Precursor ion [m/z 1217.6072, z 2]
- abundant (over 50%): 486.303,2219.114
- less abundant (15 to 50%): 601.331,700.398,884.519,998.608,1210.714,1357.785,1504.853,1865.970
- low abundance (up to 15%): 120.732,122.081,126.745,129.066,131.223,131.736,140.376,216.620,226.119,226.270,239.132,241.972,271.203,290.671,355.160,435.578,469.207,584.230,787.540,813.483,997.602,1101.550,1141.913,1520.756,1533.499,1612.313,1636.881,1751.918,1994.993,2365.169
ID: TNPQENDMFFNVIAIVDPLTR
Probability correct: 0.99
PTMs: none; Chemical formula: C108H168N28O34S; Explained intensity: 77%; Cleavages seen: 10 of 20; Protein match: UDP-glucose:glycoprotein glucosyltransferase 2 (UGGT2, Q9NYU1); Protein positions: 956-976; Precursor neutral mass: 2433.200 Da; Order not shown by the fragments: T1-N2, P3-M8, N11-V12, P18-R21
Explained peaks: y4 at 486.303; y5 at 601.331; y6 at 700.398; y7 at 813.483; y8 at 884.519; y9 at 997.602; y11 at 1210.714; y12 at 1357.785; y13 at 1504.853; y19 at 2219.114; y19-NH3^2+ at 1101.550; int PQ at 226.119; int PQE at 355.160; int NPQE at 469.207; int PQEND at 584.230; y9 iso1 at 998.608

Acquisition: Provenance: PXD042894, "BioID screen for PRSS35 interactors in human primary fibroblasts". Sample: Homo sapiens. Conditions of this sample: strain: primary fibroblasts; material: cells; genotype: doxycycline-inducible PRSS35-BirA-HA; treatment: doxycycline + biotin; dose: 20 ng/ml doxycycline, 50 uM biotin; time: 16 h pre-treatment then 24 h with biotin; extract: streptavidin pull-down of biotinylated proteins. The proteins had been digested by trypsin. Recorded on Q Exactive HF.